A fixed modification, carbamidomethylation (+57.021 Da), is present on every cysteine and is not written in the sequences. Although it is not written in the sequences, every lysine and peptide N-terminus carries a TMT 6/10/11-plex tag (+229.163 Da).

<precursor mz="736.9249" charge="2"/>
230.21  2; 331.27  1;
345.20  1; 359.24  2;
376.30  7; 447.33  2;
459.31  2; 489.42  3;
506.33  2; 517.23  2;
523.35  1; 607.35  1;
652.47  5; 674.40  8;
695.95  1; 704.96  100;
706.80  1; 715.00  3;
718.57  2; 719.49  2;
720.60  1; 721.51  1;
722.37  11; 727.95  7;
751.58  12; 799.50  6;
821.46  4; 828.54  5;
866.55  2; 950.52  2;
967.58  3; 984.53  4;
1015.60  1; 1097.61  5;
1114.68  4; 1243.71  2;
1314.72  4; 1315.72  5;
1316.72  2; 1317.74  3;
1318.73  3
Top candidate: EFTN(deam)VYIK
Certainty: 0.99
Modified residues: deamidation on N4 | Formula: C64[13C]8H111N11[15N]2O19 | Mass error: +1.6 ppm | Observed mass: 1471.835 Da | Order taken from the database: none
Assignments: 331.27 a(1), 376.30 y(1), 489.42 y(2), 506.33 b(2), 607.35 b(3), 652.47 y(3), 722.37 b(4), 727.95 precursor-H2O++, 751.58 y(4), 821.46 b(5), 866.55 y(5), 984.53 b(6), 1114.68 y(7)

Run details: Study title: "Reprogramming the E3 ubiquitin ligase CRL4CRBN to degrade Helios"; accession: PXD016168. The sample under study is from Homo sapiens. Enzymatic digestion was performed using trypsin. The instrument in this experiment was Orbitrap Fusion Lumos; ions were fragmented by CID. Fragments were measured at unit resolution, so match them within 0.5 m/z.